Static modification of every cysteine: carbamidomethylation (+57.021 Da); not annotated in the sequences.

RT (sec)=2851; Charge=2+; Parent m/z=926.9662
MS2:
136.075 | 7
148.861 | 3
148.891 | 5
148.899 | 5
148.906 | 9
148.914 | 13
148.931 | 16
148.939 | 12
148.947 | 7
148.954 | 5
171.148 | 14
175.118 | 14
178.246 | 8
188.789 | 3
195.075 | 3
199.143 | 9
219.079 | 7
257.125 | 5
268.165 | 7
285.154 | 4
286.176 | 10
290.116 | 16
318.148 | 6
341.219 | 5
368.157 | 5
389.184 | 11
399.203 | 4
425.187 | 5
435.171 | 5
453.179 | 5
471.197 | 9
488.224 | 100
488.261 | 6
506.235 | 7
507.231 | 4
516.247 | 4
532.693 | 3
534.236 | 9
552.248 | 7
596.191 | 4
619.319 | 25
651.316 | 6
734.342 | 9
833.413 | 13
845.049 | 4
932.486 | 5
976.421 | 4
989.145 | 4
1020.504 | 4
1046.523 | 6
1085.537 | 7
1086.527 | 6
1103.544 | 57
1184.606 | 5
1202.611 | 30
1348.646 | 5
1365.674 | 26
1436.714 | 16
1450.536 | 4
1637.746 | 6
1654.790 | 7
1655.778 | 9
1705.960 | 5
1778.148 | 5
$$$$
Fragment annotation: [(488.224, "y3-H2O+"), (1103.544, "y9+"), (1202.611, "y10+"), (1365.674, "y11+"), (619.319, "y4+"), (290.116, "internal SMA"), (1436.714, "y12+"), (175.118, "y1+"), (171.148, "a2+"), (833.413, "y6+"), (389.184, "internal VSMA"), (286.176, "b3+"), (199.143, "b2+"), (734.342, "y5+"), (136.075, "immonium Y"), (219.079, "internal SM"), (268.165, "b3-H2O+"), (1654.790, "y14+"), (1085.537, "y9-H2O+"), (506.235, "y3+"), (651.316, "b6+"), (1637.746, "y14-NH3+"), (1046.523, "y8+"), (318.148, "internal VSM"), (1086.527, "y9-NH3+"), (453.179, "internal SMAY"), (1184.606, "y10-H2O+"), (1348.646, "y11-NH3+"), (932.486, "y7+"), (399.203, "b4-H2O+")]
Candidate sequences:
1) VVSMAYVGNVVDLW(+15.99)ER (prob. 75%)
Measured neutral mass: 1851.918 Da

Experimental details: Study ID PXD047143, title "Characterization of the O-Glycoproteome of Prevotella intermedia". Organism of origin: Prevotella intermedia ATCC 25611 = DSM 20706. Recorded for this sample: strain: ATCC 25611. The peptides result from digestion with trypsin. The spectra were recorded on Orbitrap Fusion Lumos.